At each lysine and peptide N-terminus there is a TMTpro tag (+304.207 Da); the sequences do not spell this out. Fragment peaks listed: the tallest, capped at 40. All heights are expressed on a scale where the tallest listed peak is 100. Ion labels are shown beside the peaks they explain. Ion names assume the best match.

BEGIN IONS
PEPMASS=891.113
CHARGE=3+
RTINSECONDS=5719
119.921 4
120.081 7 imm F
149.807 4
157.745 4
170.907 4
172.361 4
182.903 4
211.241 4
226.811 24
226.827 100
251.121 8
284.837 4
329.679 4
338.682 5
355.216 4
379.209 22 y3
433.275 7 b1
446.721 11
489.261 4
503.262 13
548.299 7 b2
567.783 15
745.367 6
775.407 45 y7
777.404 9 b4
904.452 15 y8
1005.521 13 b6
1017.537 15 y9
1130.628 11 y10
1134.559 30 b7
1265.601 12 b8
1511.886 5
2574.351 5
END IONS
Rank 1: QDQTDIEMFELLEPIADGFR (99%)
Modified residues: only the fixed ones
Chemical formula: C112[13C]7H184N26[15N]2O39S
Calculated monoisotopic mass: 2670.3172 Da
Share of listed intensity explained: 45%
Backbone bonds with an ion: 11 of 19
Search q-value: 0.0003

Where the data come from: The sample was digested using trypsin. Run on Orbitrap Fusion Lumos.